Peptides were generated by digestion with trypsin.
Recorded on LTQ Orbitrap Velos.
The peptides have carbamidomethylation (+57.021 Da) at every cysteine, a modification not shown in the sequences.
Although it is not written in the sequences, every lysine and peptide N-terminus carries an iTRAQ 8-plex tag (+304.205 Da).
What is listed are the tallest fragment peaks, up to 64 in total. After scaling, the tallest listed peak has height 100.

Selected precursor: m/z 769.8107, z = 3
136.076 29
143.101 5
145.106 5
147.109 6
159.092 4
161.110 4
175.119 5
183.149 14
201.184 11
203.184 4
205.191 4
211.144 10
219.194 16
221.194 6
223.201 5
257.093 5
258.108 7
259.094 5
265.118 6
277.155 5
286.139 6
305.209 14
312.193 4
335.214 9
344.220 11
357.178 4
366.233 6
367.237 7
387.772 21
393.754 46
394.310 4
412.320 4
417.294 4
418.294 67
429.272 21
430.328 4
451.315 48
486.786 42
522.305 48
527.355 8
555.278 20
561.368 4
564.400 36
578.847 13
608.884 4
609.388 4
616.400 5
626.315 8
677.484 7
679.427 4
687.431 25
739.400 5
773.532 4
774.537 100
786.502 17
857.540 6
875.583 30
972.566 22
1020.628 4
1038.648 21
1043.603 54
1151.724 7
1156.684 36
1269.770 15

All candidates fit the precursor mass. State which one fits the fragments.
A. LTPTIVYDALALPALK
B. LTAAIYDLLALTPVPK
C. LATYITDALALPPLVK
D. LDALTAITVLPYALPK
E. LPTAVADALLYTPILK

The answer is LPTAVADALLYTPILK, option E.

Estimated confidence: 0.99
Labelled peaks:
136.076	imm Y
183.149	internal-PI-CO
211.144	internal-PI
258.108	internal-ADA
265.118	internal-YT
277.155	internal-LY
286.139	internal-VAD
305.209	whole tag
312.193	internal-TPI
357.178	internal-AVAD
387.772	y4++
418.294	b1+
451.315	y1+
555.278	internal-PTAVAD
564.400	y2+
616.400	b3+
677.484	y3+
687.431	b4+
774.537	y4+
786.502	b5+
857.540	b6+
875.583	y5+
972.566	b7+
1020.628	y6-H2O+
1038.648	y6+
1043.603	b8+
1151.724	y7+
1156.684	b9+
1269.770	b10+